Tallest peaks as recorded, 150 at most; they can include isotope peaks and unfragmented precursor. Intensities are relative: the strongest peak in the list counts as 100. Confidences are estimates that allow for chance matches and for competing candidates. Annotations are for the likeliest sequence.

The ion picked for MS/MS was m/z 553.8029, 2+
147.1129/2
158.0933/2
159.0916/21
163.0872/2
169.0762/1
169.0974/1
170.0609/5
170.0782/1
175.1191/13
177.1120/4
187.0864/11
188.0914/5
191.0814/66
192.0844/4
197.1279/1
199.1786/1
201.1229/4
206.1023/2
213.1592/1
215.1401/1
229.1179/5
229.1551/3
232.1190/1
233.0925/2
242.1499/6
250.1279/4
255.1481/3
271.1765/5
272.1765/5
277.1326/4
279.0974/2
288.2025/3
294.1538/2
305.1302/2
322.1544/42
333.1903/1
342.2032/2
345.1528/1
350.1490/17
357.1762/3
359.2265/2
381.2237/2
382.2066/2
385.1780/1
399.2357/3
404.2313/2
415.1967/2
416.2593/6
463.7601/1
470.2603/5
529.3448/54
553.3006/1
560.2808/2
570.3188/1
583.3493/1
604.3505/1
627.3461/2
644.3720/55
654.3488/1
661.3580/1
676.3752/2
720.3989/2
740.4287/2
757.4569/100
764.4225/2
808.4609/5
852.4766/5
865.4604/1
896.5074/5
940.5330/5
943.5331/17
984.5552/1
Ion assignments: 175.1191 y1 | 288.2025 y2 | 416.2593 y3 | 529.3448 y4 | 644.3720 y5 | 757.4569 y6 | 943.5331 y7 | 350.1490 b2 | 158.0933 y1-NH3 | 271.1765 y2-NH3 | 399.2357 y3-NH3 | 627.3461 y5-NH3 | 740.4287 y6-NH3 | 463.7601 y7-NH3²⁺ | 322.1544 a2 | 201.1229 int(ID-CO) | 229.1179 int(ID) | 242.1499 int(IQ) | 342.2032 int(IDI) | 357.1762 int(DIQ) | 415.1967 int(WID) | 470.2603 int(IDIQ) | 159.0916 immonium W
Candidate: YWIDIQLR
Estimated probability: 99%
Mods: none
Elemental formula: C53H79N13O13
Calculated mass: 1105.5920 Da
Precursor mass error: -0.7 ppm
Explained intensity: 66%
Bonds covered: 7 of 7
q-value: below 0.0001
Precursor neutral mass: 1105.591 Da
Order not shown by the fragments: none

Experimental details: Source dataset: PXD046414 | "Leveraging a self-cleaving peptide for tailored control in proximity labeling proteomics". Material from Homo sapiens was analysed. Recorded for this sample: material: cells; extract: streptavidin pull-down of biotinylated proteins. Proteolytic enzyme: trypsin. Recorded on Q Exactive HF. Fragment m/z values are singly charged equivalents where a charge could be assigned, and as recorded otherwise.